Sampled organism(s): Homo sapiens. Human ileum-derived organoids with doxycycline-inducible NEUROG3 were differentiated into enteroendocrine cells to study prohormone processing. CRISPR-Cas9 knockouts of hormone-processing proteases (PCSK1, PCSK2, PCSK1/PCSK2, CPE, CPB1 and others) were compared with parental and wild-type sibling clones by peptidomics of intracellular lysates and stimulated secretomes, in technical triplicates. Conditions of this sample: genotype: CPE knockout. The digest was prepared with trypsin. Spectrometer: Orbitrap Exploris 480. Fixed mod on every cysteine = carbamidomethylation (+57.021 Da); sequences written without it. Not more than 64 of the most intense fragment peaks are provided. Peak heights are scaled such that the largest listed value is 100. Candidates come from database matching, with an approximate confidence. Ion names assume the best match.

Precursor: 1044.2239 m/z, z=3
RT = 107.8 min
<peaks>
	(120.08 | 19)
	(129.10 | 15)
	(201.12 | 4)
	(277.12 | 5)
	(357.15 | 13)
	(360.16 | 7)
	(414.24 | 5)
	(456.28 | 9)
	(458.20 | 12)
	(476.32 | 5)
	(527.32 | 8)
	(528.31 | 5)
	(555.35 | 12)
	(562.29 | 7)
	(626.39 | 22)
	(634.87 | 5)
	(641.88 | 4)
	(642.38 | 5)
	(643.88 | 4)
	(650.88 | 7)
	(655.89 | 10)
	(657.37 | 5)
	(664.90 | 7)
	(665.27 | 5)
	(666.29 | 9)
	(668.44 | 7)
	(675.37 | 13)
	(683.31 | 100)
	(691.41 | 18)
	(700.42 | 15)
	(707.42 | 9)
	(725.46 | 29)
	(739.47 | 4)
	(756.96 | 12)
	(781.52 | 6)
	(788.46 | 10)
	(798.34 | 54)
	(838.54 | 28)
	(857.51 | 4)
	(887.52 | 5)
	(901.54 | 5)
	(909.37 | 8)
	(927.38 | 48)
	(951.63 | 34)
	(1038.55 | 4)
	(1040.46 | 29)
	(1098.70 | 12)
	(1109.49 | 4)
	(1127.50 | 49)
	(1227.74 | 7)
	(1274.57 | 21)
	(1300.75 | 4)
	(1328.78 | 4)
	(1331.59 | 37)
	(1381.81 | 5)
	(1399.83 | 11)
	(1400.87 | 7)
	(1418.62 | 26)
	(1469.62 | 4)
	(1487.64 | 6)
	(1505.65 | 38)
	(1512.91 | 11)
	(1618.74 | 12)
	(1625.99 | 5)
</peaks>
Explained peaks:
y6	683.31
y7	798.34
y10	1127.50
y8	927.38
y14	1505.65
y12	1331.59
b9	951.63
y9	1040.46
b7	725.46
b8	838.54
y13	1418.62
b6	626.39
y11	1274.57
imm. F	120.08
b13-H2O^2	691.41
b13^2	700.42
y3	357.15
y4	458.20
b14^2	756.96
y15	1618.74
b10	1098.70
b13	1399.83
b14	1512.91
b12-H2O^2	655.89
int. VKDL	456.28
b5	527.32
y8-H2O	909.37
b11	1227.74
b12^2	664.90
y14-H2O	1487.64
b4	414.24
b13-H2O	1381.81
b15	1625.99
int. FE	277.12
b9^2	476.32
int. LS	201.12
b12	1328.78
y10-H2O	1109.49
Call: AVKDLVVLLFETALLSSGFSLEDPQTHSN - 99%
Modified residues: none
Precursor error: +8.5 ppm
Matched intensity: 81%
Bonds covered: 22 of 28
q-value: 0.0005
Neutral mass: 3129.650 Da